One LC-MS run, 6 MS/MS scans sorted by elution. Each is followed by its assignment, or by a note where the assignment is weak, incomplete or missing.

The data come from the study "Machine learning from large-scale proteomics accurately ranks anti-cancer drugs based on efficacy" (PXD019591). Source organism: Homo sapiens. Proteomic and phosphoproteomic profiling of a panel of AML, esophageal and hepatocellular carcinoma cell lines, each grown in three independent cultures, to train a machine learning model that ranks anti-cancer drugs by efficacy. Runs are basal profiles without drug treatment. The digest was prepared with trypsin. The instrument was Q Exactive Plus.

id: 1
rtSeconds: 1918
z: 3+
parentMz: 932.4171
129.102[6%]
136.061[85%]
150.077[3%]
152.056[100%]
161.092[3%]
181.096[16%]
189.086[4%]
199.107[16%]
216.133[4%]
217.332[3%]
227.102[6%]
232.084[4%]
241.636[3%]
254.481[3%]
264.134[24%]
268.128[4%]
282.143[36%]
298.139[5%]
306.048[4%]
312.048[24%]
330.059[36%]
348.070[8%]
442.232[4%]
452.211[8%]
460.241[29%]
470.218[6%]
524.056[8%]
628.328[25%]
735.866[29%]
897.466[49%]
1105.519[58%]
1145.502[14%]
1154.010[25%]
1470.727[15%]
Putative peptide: TSPTTPEASATNS[Phospho]PC[Carbamidomethyl]TSKPATPAPSEK (low); TSPTTPEAS[Phospho]ATNSPC[Carbamidomethyl]TSKPATPAPSEK (very low); TSPTTPEASAT[Phospho]NSPC[Carbamidomethyl]TSKPATPAPSEK (very low)
Fragment assignments, assuming the first:
* 1105.519 = y22-H3PO4^2+
* 897.466 = y9
* 735.866 = y14^2+
* 460.241 = y4
* 628.328 = y6
* 1470.727 = y14
* 1145.502 = y22-H2O^2+
* 129.102 = y1-H2O
* 470.218 = b5-H2O
* 298.139 = PEA internal
* 189.086 = b2
* 268.128 = b3-H2O
* 442.232 = y4-H2O
* 161.092 = a2

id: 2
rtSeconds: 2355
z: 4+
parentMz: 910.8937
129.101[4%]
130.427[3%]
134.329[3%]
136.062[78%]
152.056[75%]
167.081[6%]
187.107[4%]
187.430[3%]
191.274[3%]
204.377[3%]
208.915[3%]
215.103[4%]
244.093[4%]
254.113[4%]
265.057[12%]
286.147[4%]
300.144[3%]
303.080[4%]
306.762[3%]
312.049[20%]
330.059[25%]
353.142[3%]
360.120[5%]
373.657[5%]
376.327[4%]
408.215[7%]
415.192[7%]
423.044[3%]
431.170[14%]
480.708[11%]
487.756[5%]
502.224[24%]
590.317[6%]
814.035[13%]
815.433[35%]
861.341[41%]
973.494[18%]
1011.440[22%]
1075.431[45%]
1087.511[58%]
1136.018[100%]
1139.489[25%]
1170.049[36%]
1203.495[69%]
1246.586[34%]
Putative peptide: REESPM[Oxidation]DVDQPS[Phospho]PSAQDTQSIASDGTPQGEKEK (fairly high)
Cleavages seen: 14 of 32
Source protein: E3 ubiquitin-protein ligase HUWE1 (HUWE1, Q7Z6Z7)
Taxon: Homo sapiens
Order taken from the database: R1-E2, P11-S12, P13-I21, A22-D24, G25-T26, P27-Q28, G29-K33
Fragment assignments:
* 1203.495 = b10
* 1087.511 = y21^2+
* 1075.431 = b9
* 861.341 = b7
* 815.433 = y7
* 1246.586 = y12
* 1139.489 = b10-CH4SO
* 502.224 = b4
* 1011.440 = b9-CH4SO
* 973.494 = y9
* 431.170 = b7^2+
* 265.057 = PS[Phospho] internal
* 480.708 = b8^2+
* 408.215 = y7^2+
* 415.192 = b3
* 590.317 = y5
* 360.120 = PM[Oxidation]D internal
* 373.657 = b6^2+
* 187.107 = DV-CO internal
* 215.103 = DV internal
* 129.101 = y1-H2O
* 244.093 = DQ internal
* 286.147 = b2
* 300.144 = b5^2+

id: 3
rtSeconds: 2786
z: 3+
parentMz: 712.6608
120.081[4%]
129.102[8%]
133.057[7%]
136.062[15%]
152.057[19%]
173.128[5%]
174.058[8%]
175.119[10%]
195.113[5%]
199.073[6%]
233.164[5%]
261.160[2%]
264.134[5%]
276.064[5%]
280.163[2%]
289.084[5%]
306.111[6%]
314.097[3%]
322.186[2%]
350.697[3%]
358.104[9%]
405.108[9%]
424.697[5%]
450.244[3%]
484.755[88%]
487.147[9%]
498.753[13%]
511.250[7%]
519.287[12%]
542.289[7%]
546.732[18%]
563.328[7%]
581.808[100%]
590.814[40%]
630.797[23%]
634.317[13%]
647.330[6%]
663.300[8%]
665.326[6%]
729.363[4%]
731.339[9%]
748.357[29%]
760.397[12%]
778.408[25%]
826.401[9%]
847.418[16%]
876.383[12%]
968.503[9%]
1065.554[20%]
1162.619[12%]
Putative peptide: TPKDS[Phospho]PGIPPS[Phospho]AGAHQLFR (low); T[Phospho]PKDSPGIPPS[Phospho]AGAHQLFR (low)
Source protein: Ribosomal protein S6 kinase alpha-1 (RPS6KA1, Q15418)
Taxon: Homo sapiens
Fragment assignments, assuming the first:
* 581.808 = y11-H3PO4^2+
* 484.755 = y9-H3PO4^2+
* 778.408 = b8-H3PO4
* 630.797 = y11^2+
* 1065.554 = y10-H3PO4
* 876.383 = b8
* 175.119 = y1
* 968.503 = y9-H3PO4
* 511.250 = b5-H3PO4
* 563.328 = y4
* 665.326 = b7-H3PO4
* 233.164 = LF-CO internal
* 195.113 = PP internal
* 120.081 = immonium F
* 350.697 = y5^2+
* 450.244 = y8^2+
* 322.186 = y2
* 261.160 = LF internal

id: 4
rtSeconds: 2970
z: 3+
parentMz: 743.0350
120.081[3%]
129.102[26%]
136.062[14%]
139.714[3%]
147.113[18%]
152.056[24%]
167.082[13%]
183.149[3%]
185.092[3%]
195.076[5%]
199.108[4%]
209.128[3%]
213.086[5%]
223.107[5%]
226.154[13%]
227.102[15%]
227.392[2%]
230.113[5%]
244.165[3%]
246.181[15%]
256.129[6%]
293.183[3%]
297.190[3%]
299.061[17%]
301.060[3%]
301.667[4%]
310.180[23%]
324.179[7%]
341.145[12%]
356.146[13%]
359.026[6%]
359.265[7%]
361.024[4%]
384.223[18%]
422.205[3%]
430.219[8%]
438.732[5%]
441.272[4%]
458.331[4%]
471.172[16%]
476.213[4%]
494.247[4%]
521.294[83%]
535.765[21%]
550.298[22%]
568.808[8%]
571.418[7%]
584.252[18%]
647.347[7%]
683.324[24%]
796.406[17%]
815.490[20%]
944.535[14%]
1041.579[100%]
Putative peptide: KPSAPS[Phospho]PPDQTPEEDLVIVK (high)
Cleavages seen: 10 of 19
Source protein: Zinc finger protein with KRAB and SCAN domains 8 (ZKSCAN8, Q15776)
Taxon: Homo sapiens
Order taken from the database: K1-P2, S3-A4, P5-T11, E14-D15
Fragment assignments:
* 1041.579 = y9
* 521.294 = y9^2+
* 129.102 = y1-H2O
* 683.324 = PEEDLV internal
* 550.298 = b6-H3PO4
* 815.490 = y7
* 384.223 = b4
* 147.113 = y1
* 584.252 = PEEDL internal
* 471.172 = PEED internal
* 246.181 = y2
* 227.102 = PE internal
* 944.535 = y8
* 167.082 = PS-H2O internal
* 356.146 = PEE internal
* 226.154 = b2
* 341.145 = PDQ internal
* 430.219 = b9-H3PO4^2+
* 647.347 = b7-H3PO4
* 571.418 = y5
* 324.179 = b7-H3PO4^2+
* 359.265 = y3
* 256.129 = PSA internal
* 230.113 = QT internal
* 213.086 = PD internal
* 199.108 = TP internal
* 494.247 = b10-H3PO4^2+
* 441.272 = DLVI internal
* 458.331 = y4
* 185.092 = PS internal
* 209.128 = b2-NH3

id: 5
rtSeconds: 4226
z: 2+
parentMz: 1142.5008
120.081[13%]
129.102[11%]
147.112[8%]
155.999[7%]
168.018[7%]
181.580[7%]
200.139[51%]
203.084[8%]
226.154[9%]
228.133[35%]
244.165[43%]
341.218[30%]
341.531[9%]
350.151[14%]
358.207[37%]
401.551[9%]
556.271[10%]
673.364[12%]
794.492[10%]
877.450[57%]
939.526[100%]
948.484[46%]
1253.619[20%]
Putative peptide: NLIDSM[Oxidation]DQSAFAGFS[Phospho]FVNPK (fairly high)
Cleavages seen: 5 of 19
Source protein: Protein kinase C delta type (PRKCD, Q05655)
Taxon: Homo sapiens
Order taken from the database: N1-L2, D4-V17
Fragment assignments:
* 877.450 = y8-H3PO4
* 200.139 = a2
* 948.484 = y9-H3PO4
* 244.165 = y2
* 358.207 = y3
* 228.133 = b2
* 341.218 = b3
* 1253.619 = y12-H3PO4
* 120.081 = immonium F
* 673.364 = y6-H3PO4
* 129.102 = y1-H2O
* 226.154 = y2-H2O
* 147.112 = y1

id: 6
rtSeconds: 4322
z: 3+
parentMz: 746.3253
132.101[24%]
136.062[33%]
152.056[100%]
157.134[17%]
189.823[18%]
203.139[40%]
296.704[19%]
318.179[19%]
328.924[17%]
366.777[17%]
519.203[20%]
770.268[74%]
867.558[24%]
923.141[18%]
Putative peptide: KGSSS[Phospho]NEPSSDSLSS[Phospho]PTLLAL (very low); KGSS[Phospho]SNEPSSDSLSS[Phospho]PTLLAL (very low); KGS[Phospho]SSNEPSSDSLSS[Phospho]PTLLAL (very low)
Fragment assignments, assuming the first:
* 770.268 = b7
* 203.139 = y2
* 132.101 = y1